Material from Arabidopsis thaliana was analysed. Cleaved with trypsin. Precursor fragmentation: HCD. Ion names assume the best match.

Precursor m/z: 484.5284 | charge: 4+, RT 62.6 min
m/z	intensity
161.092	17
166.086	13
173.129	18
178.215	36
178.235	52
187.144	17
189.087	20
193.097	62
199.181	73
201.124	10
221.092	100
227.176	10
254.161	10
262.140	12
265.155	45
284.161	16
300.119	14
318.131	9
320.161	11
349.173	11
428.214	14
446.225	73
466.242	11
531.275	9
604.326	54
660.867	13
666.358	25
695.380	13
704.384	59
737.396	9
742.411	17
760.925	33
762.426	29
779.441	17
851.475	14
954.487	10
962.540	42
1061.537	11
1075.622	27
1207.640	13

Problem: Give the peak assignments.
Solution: a2 at 199.181 | y4 at 446.225 | y13++ at 704.384 | y11++ at 604.326 | y14++ at 760.925 | y7 at 742.411 | internal-PSD at 300.119 | y4-H2O at 428.214 | y3-H2O++ at 166.086 | y13-H2O++ at 695.380 | y12++ at 660.867 | y11 at 1207.640 | y2 at 262.140 | y3 at 349.173 | internal-PRPD at 466.242 | y9 at 954.487 | b2 at 227.176

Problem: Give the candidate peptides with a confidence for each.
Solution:
  LISTLSIPRPDAPKPSDK: almost certain

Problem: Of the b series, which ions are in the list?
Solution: b2.

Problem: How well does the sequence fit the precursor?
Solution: The calculated m/z equals 484.5282; accordingly, the error equals +0.4 ppm.

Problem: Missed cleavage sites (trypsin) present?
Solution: Count: 0.